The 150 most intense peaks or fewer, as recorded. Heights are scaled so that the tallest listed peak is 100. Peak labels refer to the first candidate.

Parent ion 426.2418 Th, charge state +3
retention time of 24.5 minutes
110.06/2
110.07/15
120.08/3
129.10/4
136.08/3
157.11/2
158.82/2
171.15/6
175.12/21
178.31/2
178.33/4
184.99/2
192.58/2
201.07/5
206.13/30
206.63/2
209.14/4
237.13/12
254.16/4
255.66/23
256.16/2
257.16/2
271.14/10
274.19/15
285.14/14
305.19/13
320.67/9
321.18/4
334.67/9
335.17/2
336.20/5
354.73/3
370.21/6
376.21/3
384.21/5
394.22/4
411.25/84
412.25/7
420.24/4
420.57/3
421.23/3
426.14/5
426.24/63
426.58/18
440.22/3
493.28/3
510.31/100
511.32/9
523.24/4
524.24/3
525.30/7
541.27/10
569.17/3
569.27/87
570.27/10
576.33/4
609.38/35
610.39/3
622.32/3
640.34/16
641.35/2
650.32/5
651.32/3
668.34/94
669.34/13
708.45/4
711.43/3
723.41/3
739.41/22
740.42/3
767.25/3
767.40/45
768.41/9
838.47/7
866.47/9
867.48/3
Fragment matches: 175.12 = y1; 274.19 = y2; 411.25 = y3; 206.13 = y3^2; 510.31 = y4; 255.66 = y4^2; 609.38 = y5; 305.19 = y5^2; 708.45 = y6; 354.73 = y6^2; 254.16 = b2; 440.22 = b4; 569.27 = b5; 285.14 = b5^2; 668.34 = b6; 334.67 = b6^2; 767.40 = b7; 384.21 = b7^2; 866.47 = b8; 157.11 = y1-18; 257.16 = y2-17; 394.22 = y3-17; 493.28 = y4-17; 237.13 = b2-17; 541.27 = a5; 640.34 = a6; 739.41 = a7; 838.47 = a8; 420.24 = p-18^3; 420.57 = p-17^3; 426.24 = p^3; 336.20 = int. VVH; 110.07 = immonium H; 206.63 = y3^2+i; 256.16 = y4^2+i; 335.17 = b6^2+i; 412.25 = y3+i; 426.58 = p^3+i; 511.32 = y4+i; 570.27 = b5+i; 610.39 = y5+i; 641.35 = a6+i; 669.34 = b6+i; 740.42 = a7+i; 768.41 = b7+i; 867.48 = b8+i
What it could be: {"PREGEVVVHVR": "99%"}
Chemical formula: C55H93N19O16; Calculated monoisotopic mass: 1275.7048 Da; Mass error: -0.9 ppm; Intensity explained: 88%; Bond coverage: 8 of 10; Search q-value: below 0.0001; Observed mass: 1275.704 Da; Stretches of unproven order: P1-R2, E3-G4

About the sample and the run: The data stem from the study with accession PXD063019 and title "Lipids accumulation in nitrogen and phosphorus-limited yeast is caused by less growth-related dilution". The study covers Yarrowia lipolytica and Rhodotorula toruloides. Sample conditions: strain: IFO0880; material: cells; method: label-free data-dependent acquisition, Orbitrap Fusion Lumos. The peptides come from proteins digested with trypsin. Fragmented using HCD.